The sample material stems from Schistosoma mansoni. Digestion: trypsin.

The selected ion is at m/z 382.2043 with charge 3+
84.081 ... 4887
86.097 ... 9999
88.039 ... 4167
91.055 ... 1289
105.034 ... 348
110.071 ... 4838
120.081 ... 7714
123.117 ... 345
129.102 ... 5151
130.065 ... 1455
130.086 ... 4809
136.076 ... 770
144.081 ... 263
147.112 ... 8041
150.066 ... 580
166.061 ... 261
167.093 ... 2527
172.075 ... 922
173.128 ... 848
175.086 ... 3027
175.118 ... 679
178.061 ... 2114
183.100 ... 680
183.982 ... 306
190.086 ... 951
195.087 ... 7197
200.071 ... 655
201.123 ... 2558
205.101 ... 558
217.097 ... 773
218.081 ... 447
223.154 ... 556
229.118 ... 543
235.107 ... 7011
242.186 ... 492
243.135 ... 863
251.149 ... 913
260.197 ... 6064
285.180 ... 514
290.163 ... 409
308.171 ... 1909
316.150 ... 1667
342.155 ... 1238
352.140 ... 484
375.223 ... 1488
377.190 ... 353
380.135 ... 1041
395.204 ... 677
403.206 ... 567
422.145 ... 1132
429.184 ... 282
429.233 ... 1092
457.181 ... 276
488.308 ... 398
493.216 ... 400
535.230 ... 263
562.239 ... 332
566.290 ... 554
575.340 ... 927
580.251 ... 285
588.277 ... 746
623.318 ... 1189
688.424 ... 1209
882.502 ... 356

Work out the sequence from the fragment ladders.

Charge 3+ and m/z 382.2043 put the neutral mass of the precursor at 1143.591 Da.

y series, read from the C-terminus, beginning at water plus a proton (19.018):
y1 147.112: +128.094 = K
y2 260.197: +113.085 = L/I
y3 375.223: +115.026 = D
y4 488.308: +113.085 = L/I
y5 575.340: +87.032 = S
y6 688.424: +113.084 = L/I
y8 882.502: +194.078 = a gap (could be G + H, in either order)
Beyond the last y ion, up to the whole peptide (MH+): 262.10 = a gap (could be D + F, or M + M, in either order)

The steps fix {262.10}{194.078}LSLDLK, where a mass stands for residues that they leave open. I and L are not distinguished.

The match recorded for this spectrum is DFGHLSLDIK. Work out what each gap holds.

The gap of 262.10 is DF, calculated 262.095.
The gap of 194.078 is GH, calculated 194.080.
Peptide mass: 1143.592 Da (calculated).

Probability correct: 99%
Matched peaks:
- Imm-L/I, 86.097
- y1, 147.112
- Imm-F, 120.081
- internal GH, 195.087
- a2, 235.107
- y2, 260.197
- y1-H2O, 129.102
- Imm-K-NH3, 84.081
- Imm-H, 110.071
- y1-NH3, 130.086
- a1, 88.039
- internal LS, 201.123
- internal GH-CO, 167.093
- internal GHL, 308.171
- internal SLD, 316.150
- y3, 375.223
- internal FGH, 342.155
- y6, 688.424
- internal LSLD, 429.233
- y5, 575.340
- internal HL, 251.149
- internal LS-CO, 173.128
- internal GHLS, 395.204
- internal HL-CO, 223.154
- internal LD, 229.118
- y2-H2O, 242.186
- y4, 488.308
- y8, 882.502
- b4, 457.181